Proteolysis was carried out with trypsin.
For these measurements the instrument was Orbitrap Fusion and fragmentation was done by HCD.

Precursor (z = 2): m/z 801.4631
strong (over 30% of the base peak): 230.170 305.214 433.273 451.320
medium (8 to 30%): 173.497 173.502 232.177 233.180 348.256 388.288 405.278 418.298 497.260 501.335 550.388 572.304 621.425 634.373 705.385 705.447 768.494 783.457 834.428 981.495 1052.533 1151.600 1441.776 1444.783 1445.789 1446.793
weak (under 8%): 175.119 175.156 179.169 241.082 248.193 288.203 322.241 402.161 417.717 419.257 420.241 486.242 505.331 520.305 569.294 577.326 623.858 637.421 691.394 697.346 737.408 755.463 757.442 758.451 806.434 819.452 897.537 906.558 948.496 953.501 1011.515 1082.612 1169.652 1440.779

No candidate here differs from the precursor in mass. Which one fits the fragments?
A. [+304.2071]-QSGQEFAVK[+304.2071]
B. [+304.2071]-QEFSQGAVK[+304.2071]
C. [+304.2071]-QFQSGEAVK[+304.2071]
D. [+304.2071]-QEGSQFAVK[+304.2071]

Selected: A, [+304.2071]-QSGQEFAVK[+304.2071]. A count of matched b and y ions gives 15 for A, 8 for B, 8 for C and 10 for D.

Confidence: 0.99
Annotation: 305.214 = whole tag; 402.161 = internal SGQE; 405.278 = a1; 433.273 = b1; 451.320 = y1; 520.305 = b2; 550.388 = y2; 577.326 = b3; 621.425 = y3; 705.385 = b4; 768.494 = y4; 806.434 = a5; 834.428 = b5; 897.537 = y5; 953.501 = a6; 981.495 = b6; 1052.533 = b7; 1082.612 = y7; 1151.600 = b8; 1169.652 = y8